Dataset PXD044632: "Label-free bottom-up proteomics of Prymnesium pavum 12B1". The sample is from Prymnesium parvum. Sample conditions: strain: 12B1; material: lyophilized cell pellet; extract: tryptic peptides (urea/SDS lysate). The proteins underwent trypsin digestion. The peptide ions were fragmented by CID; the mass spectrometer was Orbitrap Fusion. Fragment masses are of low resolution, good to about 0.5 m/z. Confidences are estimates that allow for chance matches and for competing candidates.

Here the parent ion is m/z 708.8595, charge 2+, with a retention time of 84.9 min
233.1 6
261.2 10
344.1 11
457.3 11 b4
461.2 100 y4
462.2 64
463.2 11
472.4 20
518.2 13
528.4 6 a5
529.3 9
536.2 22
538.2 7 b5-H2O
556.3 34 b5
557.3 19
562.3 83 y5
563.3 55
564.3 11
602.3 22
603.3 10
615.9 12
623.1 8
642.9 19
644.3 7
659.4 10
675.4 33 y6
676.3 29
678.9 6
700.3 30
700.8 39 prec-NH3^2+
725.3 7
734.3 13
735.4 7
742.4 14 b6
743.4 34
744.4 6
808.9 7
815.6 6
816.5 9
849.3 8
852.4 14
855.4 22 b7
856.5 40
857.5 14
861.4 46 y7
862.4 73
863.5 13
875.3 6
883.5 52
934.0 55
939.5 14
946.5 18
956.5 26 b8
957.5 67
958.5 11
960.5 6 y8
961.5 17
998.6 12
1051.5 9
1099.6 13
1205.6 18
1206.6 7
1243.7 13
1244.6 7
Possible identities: {"LVDEVWITPC(+57.02)GK": 0.99}
Modified residues: carbamidomethylation on C10
Chemical formula: C64H101N15O19S
Calculated mass: 1415.7119 Da
Precursor error: -5.2 ppm
Source protein: Cytidyltransferase-like domain-containing protein (AB1Y20_010637, A0AB34IRM1)
Location: 119-130
Protein's organism: Prymnesium parvum
Stretches of unproven order: L1-E4, P9-K12